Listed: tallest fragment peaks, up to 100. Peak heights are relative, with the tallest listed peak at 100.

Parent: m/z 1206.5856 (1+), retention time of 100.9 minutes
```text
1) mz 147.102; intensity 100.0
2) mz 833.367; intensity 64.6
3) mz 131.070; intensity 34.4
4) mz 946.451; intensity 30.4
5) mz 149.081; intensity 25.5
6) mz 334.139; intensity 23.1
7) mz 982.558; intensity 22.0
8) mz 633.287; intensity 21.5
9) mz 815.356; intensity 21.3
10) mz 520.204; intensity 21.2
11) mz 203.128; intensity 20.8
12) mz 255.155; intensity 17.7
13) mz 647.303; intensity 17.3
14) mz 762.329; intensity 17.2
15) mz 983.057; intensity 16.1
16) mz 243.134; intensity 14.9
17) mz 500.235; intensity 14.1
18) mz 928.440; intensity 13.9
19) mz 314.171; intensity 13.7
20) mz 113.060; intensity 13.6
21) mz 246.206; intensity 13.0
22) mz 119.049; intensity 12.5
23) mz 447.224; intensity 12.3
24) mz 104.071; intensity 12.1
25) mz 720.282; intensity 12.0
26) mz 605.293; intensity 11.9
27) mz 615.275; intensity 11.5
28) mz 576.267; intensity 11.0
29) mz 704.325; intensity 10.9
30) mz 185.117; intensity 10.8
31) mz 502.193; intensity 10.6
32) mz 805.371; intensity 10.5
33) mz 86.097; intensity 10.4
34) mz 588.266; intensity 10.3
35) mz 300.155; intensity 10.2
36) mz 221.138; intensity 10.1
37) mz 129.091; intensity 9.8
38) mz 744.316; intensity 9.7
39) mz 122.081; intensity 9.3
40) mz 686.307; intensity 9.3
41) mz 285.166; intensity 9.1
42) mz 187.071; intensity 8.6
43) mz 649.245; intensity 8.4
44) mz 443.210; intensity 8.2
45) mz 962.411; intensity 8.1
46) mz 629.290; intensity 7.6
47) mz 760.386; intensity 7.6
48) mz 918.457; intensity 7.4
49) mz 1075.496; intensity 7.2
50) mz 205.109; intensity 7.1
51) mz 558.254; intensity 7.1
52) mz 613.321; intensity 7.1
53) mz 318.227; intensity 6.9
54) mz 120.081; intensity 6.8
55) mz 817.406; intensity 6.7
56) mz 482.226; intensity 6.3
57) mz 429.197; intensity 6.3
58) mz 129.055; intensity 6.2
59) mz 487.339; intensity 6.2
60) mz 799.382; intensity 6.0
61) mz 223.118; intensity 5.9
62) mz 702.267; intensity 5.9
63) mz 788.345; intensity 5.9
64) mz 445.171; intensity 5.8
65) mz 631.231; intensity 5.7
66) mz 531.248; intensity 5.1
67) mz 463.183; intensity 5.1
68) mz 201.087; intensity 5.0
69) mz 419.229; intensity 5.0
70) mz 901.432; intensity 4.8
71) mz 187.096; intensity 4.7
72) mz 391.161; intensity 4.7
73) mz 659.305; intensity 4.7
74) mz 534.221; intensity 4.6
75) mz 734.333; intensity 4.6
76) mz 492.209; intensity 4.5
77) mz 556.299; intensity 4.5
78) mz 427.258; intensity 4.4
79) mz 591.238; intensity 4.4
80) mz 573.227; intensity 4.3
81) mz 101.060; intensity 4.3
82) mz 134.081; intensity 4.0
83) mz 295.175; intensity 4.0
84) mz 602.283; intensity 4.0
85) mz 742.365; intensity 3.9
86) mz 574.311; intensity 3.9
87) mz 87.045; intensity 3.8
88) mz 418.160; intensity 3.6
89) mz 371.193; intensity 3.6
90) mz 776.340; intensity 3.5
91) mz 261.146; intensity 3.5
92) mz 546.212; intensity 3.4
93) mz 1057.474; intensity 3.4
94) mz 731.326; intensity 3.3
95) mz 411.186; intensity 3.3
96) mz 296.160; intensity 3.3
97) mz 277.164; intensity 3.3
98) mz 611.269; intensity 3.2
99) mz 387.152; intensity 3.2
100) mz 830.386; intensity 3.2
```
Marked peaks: 261.146 y(2), 574.311 y(5), 187.071 b(2), 334.139 b(3), 391.161 b(4), 520.204 b(5), 633.287 b(6), 762.329 b(7), 833.367 b(8), 946.451 b(9), 1075.496 b(10), 243.134 y(2)-18, 427.258 y(4)-18, 556.299 y(5)-18, 502.193 b(5)-18, 615.275 b(6)-18, 744.316 b(7)-18, 815.356 b(8)-18, 928.440 b(9)-18, 1057.474 b(10)-18, 492.209 a(5), 605.293 a(6), 734.333 a(7), 805.371 a(8), 918.457 a(9), 296.160 internal-IEA-18, 300.155 internal-GEI, 314.171 internal-IEA, 429.197 internal-GEIE, 443.210 internal-EIEA, 447.224 internal-FGEI, 463.183 internal-EFGE, 86.097 Imm-L/I, 120.081 Imm-F
Shortlist:
#1 GEFGEIEAIEL 0.99
Error: -2.7 ppm; Matched intensity: 39%; Cleavages seen: 9 of 10; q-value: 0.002; Protein: Heterogeneous nuclear ribonucleoprotein A/B (HNRNPAB, Q99729); Measured neutral mass: 1205.578 Da

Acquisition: Taxonomy: Homo sapiens. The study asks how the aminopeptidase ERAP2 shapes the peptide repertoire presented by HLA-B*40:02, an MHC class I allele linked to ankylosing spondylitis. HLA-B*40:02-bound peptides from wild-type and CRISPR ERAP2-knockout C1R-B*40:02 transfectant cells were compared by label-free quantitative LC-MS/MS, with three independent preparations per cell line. Sample details: strain: HMy2.C1R transfected with HLA-B*40:02; material: B lymphoblastoid cells; extract: HLA class I-bound peptides (W6/32 immunoaffinity, acid elution). Data were acquired on peptides that had not been treated with a protease. Acquired on Q Exactive with HCD.